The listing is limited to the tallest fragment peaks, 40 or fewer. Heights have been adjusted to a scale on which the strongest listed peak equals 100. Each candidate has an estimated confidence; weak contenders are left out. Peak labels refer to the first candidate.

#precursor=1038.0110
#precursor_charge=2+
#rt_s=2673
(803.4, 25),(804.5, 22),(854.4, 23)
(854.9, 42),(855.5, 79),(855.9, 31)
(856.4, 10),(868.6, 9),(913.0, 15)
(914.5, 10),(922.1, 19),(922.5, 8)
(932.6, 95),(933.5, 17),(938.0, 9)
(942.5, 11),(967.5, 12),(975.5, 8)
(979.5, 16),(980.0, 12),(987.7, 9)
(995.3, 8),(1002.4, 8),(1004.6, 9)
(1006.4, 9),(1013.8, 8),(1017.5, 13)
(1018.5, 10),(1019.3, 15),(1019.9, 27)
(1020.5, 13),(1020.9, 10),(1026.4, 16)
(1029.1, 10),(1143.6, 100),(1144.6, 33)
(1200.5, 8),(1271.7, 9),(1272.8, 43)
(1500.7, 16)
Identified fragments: y7 803.4, y11 1143.6, y12 +Q 1271.7, y15 +ASA 1500.7, b8 804.5, b13 1272.8, b18++ 922.1, y8-H2O or b9-H2O 914.5, b9 or y8 932.6, precursor-H2O++ 1029.1, y11 iso1 1144.6
First choice: KM[Oxidation]SIVASAQPGGEPLC[Carbamidomethyl]TVDV
Posterior probability: 90%
PTMs: oxidation on M2 and carbamidomethylation on C16 | Elemental formula: C87H147N23O31S2 | Theoretical neutral mass: 2074.0075 Da | Share of listed intensity explained: 45% | Bonds covered: 5 of 19 | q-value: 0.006 | Cleavage: one end was not made by the enzyme | Order not shown by the fragments: K1-V5, A6-A8, P10-E13, P14-V18, D19-V20

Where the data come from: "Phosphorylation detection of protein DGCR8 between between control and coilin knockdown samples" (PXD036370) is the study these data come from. Species: Homo sapiens. Proteins were subjected to digestion with trypsin. Instrument and fragmentation method: Orbitrap Fusion, CID. MS2 resolution: low (0.5 m/z tolerance).